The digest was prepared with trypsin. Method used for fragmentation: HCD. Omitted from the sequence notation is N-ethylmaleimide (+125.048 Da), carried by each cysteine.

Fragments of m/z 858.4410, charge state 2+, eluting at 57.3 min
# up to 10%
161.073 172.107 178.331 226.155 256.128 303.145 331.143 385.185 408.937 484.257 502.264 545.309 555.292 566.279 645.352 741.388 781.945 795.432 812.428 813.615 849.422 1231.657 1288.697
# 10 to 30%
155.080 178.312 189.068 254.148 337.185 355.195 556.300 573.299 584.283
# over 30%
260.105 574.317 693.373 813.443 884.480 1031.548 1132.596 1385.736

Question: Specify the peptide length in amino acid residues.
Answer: Peptide length = 19 residues.

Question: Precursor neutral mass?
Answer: From (m/z − 1.00728) × 2 we get 1714.867 Da.

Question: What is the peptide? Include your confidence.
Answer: GMAAPGVTFAPAAPGTATK - 99%

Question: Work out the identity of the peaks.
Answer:
internal PG: 155.080
a_2: 161.073
b_2: 189.068
internal PGV: 254.148
internal PGT: 256.128
b_3: 260.105
a_4: 303.145
b_4: 331.143
internal PAAP: 337.185
internal PGVT: 355.195
internal PGVTF: 502.264
b_7-H2O: 566.279
internal PGVTFA: 573.299
y_6: 574.317
b_7: 584.283
y_7: 645.352
y_15++: 693.373
y_9-H2O: 795.432
y_9: 813.443
y_10: 884.480
y_11: 1031.548
y_12: 1132.596
y_13: 1231.657
y_15: 1385.736

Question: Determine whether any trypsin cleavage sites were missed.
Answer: No, none.